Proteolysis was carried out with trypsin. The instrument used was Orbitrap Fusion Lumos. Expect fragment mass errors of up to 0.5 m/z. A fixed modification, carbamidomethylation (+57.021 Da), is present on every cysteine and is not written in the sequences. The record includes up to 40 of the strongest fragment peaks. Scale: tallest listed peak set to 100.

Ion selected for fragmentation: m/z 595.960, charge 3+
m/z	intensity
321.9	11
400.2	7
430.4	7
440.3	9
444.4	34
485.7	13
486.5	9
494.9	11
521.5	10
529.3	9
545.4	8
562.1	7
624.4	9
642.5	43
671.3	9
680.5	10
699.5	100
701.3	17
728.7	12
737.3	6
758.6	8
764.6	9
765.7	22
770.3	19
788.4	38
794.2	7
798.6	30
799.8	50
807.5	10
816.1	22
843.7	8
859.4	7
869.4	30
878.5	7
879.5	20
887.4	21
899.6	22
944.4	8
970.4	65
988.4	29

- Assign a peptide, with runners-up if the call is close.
  DFHEGDSVTVGPTPLSK
Certainty: 0.99

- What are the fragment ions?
  - 321.9: y_6^2+
- 400.2: b_3
- 444.4: y_4
- 485.7: b_9-18^2+
- 494.9: b_9^2+
- 529.3: b_4
- 545.4: y_5
- 624.4: y_6-18
- 642.5: y_6
- 699.5: y_7
- 701.3: b_6
- 770.3: b_7-18
- 788.4: b_7
- 798.6: y_8
- 859.4: a_8
- 887.4: b_8
- 899.6: y_9
- 970.4: b_9-18
- 988.4: b_9

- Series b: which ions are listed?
  b3, b4, b6, b7, b8 and b9.

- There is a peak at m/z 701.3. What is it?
  It is b_6 at m/z 701.3: the first 6 residues (DFHEGD), charge 1+.